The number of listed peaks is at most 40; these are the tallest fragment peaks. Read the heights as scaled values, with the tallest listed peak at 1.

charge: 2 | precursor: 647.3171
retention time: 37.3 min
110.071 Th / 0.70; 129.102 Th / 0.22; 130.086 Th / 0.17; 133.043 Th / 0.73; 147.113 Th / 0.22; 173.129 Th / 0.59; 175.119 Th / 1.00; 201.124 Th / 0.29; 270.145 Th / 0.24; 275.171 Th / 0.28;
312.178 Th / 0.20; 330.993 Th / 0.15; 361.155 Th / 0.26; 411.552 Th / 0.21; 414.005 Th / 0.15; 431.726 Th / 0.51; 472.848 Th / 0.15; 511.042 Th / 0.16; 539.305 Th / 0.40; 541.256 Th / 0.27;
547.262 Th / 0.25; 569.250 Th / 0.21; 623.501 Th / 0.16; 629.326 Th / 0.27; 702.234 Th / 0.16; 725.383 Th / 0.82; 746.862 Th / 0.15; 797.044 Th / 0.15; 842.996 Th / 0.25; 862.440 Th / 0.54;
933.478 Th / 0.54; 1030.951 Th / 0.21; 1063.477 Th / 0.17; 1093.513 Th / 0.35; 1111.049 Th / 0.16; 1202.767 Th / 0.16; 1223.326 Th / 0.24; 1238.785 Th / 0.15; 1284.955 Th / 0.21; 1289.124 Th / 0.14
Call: SLC[+57.0215]AHWQVHR (confidence 99%)
Mods: carbamidomethylation on C3
Elemental formula: C56H84N20O14S
Calculated monoisotopic mass: 1292.6197 Da
Precursor error: -0.0 ppm
Share of listed intensity explained: 63%
Protein match: Collagen alpha-1(XIV) chain (COL14A1, Q05707)
Taxon: Homo sapiens
Ion assignments:
110.071 Th / 0.70 imm. H; 129.102 Th / 0.22 ?; 130.086 Th / 0.17 ?; 133.043 Th / 0.73 imm. C(cam); 147.113 Th / 0.22 ?; 173.129 Th / 0.59 a2; 175.119 Th / 1.00 y1; 201.124 Th / 0.29 b2; 270.145 Th / 0.24 ?; 275.171 Th / 0.28 ?;
312.178 Th / 0.20 y2; 330.993 Th / 0.15 ?; 361.155 Th / 0.26 b3; 411.552 Th / 0.21 ?; 414.005 Th / 0.15 ?; 431.726 Th / 0.51 y6++; 472.848 Th / 0.15 ?; 511.042 Th / 0.16 ?; 539.305 Th / 0.40 y4; 541.256 Th / 0.27 a5;
547.262 Th / 0.25 y8++; 569.250 Th / 0.21 b5; 623.501 Th / 0.16 ?; 629.326 Th / 0.27 ?; 702.234 Th / 0.16 ?; 725.383 Th / 0.82 y5; 746.862 Th / 0.15 ?; 797.044 Th / 0.15 ?; 842.996 Th / 0.25 ?; 862.440 Th / 0.54 y6;
933.478 Th / 0.54 y7; 1030.951 Th / 0.21 ?; 1063.477 Th / 0.17 ?; 1093.513 Th / 0.35 y8; 1111.049 Th / 0.16 ?; 1202.767 Th / 0.16 ?; 1223.326 Th / 0.24 ?; 1238.785 Th / 0.15 ?; 1284.955 Th / 0.21 ?; 1289.124 Th / 0.14 ?

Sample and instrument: The material is from Homo sapiens. Conditions of this sample: clinical group: histologically normal; time: adult; material: testis; extract: SDS-PAGE gel protein fractionation; method: gel fractionation, LTQ Orbitrap Elite; fraction: 03. Fragmentation = HCD.